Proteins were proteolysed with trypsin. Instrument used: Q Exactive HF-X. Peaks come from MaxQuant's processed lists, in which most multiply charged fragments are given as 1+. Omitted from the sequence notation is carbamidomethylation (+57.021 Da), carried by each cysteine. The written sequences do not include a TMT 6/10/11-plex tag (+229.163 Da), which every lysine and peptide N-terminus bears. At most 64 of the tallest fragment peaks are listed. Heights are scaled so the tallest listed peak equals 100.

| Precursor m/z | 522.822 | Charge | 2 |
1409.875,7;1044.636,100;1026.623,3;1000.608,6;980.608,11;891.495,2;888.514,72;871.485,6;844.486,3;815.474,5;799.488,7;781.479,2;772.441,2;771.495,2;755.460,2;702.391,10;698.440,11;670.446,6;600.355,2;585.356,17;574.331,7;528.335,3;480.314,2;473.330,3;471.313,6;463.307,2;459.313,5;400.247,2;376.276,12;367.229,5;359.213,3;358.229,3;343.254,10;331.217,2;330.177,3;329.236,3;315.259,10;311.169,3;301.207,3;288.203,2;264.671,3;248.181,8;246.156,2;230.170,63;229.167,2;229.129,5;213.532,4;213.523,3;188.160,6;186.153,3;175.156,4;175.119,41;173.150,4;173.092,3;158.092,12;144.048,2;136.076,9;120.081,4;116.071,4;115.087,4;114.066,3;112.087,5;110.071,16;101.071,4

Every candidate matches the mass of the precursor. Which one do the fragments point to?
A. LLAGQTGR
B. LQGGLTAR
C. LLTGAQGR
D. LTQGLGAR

The peptide is LQGGLTAR (B). Matched b and y ions per candidate: 3 for A, 10 for B, 3 for C and 5 for D.

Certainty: 0.99
Peak identities: imm(Q) = 101.07, imm(R-NH3) = 112.09, y1-NH3 = 158.09, y1 = 175.12, y2-NH3 = 229.13, whole tag = 230.17, y2 = 246.16, a1 = 315.26, y3-NH3 = 330.18, b1 = 343.25, b2 = 471.31, b3 = 528.34, y6 = 574.33, b4 = 585.36, a5 = 670.45, b5 = 698.44, y7 = 702.39, a6 = 771.50, b6-H2O = 781.48, b6 = 799.49, prec = 1044.64